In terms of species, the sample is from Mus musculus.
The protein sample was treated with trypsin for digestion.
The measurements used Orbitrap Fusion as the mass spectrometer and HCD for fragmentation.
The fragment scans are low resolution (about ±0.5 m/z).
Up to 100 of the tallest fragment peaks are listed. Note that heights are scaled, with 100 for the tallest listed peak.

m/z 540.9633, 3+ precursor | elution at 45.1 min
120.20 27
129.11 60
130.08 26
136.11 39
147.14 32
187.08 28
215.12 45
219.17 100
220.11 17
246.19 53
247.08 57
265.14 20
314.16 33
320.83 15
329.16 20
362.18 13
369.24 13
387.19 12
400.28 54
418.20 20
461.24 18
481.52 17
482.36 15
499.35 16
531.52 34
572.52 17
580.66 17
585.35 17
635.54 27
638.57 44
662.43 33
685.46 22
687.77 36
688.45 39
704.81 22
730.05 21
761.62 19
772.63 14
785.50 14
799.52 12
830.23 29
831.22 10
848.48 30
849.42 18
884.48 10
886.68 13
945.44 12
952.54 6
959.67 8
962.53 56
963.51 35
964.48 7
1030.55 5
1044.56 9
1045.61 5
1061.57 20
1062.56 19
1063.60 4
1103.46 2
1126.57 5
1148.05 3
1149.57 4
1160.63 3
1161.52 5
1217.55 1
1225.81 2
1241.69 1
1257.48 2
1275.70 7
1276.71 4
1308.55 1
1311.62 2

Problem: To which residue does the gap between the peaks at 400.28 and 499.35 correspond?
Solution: Gap: 99.07 | Match: valine (V) | Residue mass: 99.07

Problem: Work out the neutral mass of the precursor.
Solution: 1619.868 Da, which is the difference m/z − 1.00728 multiplied by 3.

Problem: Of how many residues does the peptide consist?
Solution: Number of residues: 14.

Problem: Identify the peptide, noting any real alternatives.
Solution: VFVDVVNGEYVPRK [confident]

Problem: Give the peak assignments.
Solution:
y1 147.14
y3 400.28
y4 499.35
y5 662.43
y7 848.48
y8 962.53
y9 1061.57
y9(2+) 531.52
y10 1160.63
y10(2+) 580.66
y11 1275.70
y11(2+) 638.57
y12(2+) 687.77
y13(2+) 761.62
b2 247.08
b4 461.24
b7(2+) 387.19
y1-18 129.11
y9-17 1044.56
a2 219.17
imm(F) 120.20
imm(Y) 136.11
y7 isotope 849.42
y8 isotope 963.51
y9-17 isotope 1045.61
y11 isotope 1276.71

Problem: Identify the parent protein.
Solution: Unconventional prefoldin RPB5 interactor (Uri1, Q3TLD5), residues 391 to 404.

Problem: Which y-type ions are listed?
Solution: y1, y3, y4, y5, y7, y8, y9, y10, y11, y12 and y13.

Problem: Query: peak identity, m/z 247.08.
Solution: The annotation at m/z 247.08 is b2, which stands for the first 2 residues (VF), charge 1+.

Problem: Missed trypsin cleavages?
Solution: Missed after R13; count 1.